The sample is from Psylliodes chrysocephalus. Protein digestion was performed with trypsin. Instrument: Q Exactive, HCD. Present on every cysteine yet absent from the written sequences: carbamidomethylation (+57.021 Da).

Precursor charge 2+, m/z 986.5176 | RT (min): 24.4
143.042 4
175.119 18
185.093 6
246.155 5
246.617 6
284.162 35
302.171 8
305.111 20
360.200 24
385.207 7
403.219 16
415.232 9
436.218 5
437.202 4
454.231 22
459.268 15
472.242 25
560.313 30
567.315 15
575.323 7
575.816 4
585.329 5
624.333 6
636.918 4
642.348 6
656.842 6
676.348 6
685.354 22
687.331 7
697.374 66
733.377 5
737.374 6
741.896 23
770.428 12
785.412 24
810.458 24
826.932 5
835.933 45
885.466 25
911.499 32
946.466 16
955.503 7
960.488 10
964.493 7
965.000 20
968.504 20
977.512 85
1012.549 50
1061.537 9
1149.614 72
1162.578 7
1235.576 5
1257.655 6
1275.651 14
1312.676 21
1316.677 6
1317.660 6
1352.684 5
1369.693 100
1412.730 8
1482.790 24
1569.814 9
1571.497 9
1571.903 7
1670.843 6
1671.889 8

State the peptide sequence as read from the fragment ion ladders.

Precursor record: m/z 986.5176 | charge 2+ | neutral mass 1971.021 Da.

y series read C-terminus first; origin at water plus a proton (19.018):
y1 175.119: +156.101 = R
y2 246.155: +71.036 = A
y3 360.200: +114.045 = N
y4 459.268: +99.068 = V
y5 560.313: +101.045 = T
y6 697.374: +137.061 = H
y7 810.458: +113.084 = L/I
y8 911.499: +101.041 = T
y9 1012.549: +101.050 = T
y10 1149.614: +137.065 = H
y11 1312.676: +163.062 = Y
y12 1369.693: +57.017 = G
y13 1482.790: +113.097 = L/I
y14 1569.814: +87.024 = S
y15 1670.843: +101.029 = T
MH+ exceeds the last y ion by 301.18, corresponding to a stretch of undetermined residues

We read the b series from the N-terminus, starting from a proton (1.007):
b 302.171: +301.164 = a stretch of undetermined residues
b 403.219: +101.048 = T
b 960.488: +557.269 = a stretch of undetermined residues
b 1061.537: +101.049 = T
b 1162.578: +101.041 = T
b 1275.651: +113.073 = L/I

Putting the steps together: (301.164 Da)TSLGYHTTLHTVNAR. This is not a full sequence. Read L as L or I.

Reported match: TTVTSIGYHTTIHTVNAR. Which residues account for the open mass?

The gap of 301.164 is TTV, calculated 301.164.
The peptide's calculated mass is 1971.017 Da.

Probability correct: 99%
Peak assignments: 175.119: y1, 185.093: b2-H2O, 246.155: y2, 284.162: b3-H2O, 302.171: b3, 360.200: y3, 385.207: b4-H2O, 403.219: b4, 459.268: y4, 472.242: b5-H2O, 560.313: y5, 585.329: b6-H2O, 642.348: b7-H2O, 656.842: y11^2, 676.348: y12-H2O^2, 685.354: y12^2, 697.374: y6, 733.377: y13-NH3^2, 741.896: y13^2, 785.412: y14^2, 810.458: y7, 826.932: y15-H2O^2, 835.933: y15^2, 885.466: y16^2, 911.499: y8, 960.488: b9, 977.512: precursor-H2O^2, 1012.549: y9, 1061.537: b10, 1149.614: y10, 1162.578: b11, 1257.655: b12-H2O, 1275.651: b12, 1312.676: y11, 1352.684: y12-NH3, 1369.693: y12, 1412.730: b13, 1482.790: y13, 1569.814: y14, 1670.843: y15